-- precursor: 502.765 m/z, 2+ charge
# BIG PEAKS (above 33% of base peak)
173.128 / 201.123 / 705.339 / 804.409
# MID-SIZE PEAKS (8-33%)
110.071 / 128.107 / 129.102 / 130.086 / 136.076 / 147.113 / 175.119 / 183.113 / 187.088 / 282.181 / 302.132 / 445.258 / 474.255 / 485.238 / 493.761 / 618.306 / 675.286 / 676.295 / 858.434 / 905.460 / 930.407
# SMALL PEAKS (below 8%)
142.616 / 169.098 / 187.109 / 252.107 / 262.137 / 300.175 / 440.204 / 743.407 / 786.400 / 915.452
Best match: VTVSGSPTEK (prob. 0.99)
Monoisotopic mass: 1003.5186 Da
Explained intensity: 73%
Backbone bonds with an ion: 6 of 9
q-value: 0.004
Protein: LRP chaperone MESD (MESD, Q14696)
Observed mass: 1003.515 Da
Specificity: one end was not made by the enzyme
Residues whose order the peaks leave open: G5-S6, P7-E9
Fragment matches: y1 = 147.113, y4 = 474.255, y6 = 618.306, y7 = 705.339, y8 = 804.409, y9 = 905.460, b2 = 201.123, y1-H2O = 129.102, y1-NH3 = 130.086, y8-H2O = 786.400, b2-H2O = 183.113, b3-H2O = 282.181, a2 = 173.128, parent-H2O(2+) = 493.761, internal-VS-H2O = 169.098, internal-VS = 187.109

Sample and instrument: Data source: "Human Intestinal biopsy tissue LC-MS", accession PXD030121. Species sampled: Homo sapiens. The sample: material: colon biopsy tissue; clinical group: severe ulcerative colitis; treatment: none (no infliximab history). Enzymatic digestion was performed using trypsin. How were the spectra acquired? On Orbitrap Exploris 480, using HCD.